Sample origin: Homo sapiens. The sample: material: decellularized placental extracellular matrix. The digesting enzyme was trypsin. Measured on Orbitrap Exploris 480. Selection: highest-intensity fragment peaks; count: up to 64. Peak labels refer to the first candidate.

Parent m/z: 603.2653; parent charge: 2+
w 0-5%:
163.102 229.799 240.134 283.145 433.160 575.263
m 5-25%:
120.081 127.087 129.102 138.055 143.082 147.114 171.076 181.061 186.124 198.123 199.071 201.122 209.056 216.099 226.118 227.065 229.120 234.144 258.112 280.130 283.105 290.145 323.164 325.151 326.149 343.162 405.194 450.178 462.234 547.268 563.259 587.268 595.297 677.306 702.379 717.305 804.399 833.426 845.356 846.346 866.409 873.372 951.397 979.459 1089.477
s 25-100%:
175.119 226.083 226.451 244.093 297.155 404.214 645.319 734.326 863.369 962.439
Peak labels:
- 175.119: y1
- 290.145: y2
- 450.178: y3
- 563.259: y4
- 677.306: y5
- 734.326: y6
- 863.369: y7
- 962.439: y8
- 244.093: b2
- 343.162: b3
- 717.305: y6-NH3
- 845.356: y7-H2O
- 846.346: y7-NH3
- 226.083: b2-H2O
- 227.065: b2-NH3
- 325.151: b3-H2O
- 216.099: a2
- 201.122: internal VE-CO
- 229.120: internal VE
Proposed peptide: ENVEGNLC(cam)DR - 99%
Mods: carbamidomethylation on C8
Precursor mass error: +1.5 ppm
Bond coverage: 8 of 9
Protein: Laminin subunit gamma-3 (LAMC3, Q9Y6N6)
Residues: 452-461
Species: Homo sapiens
Neutral mass: 1204.516 Da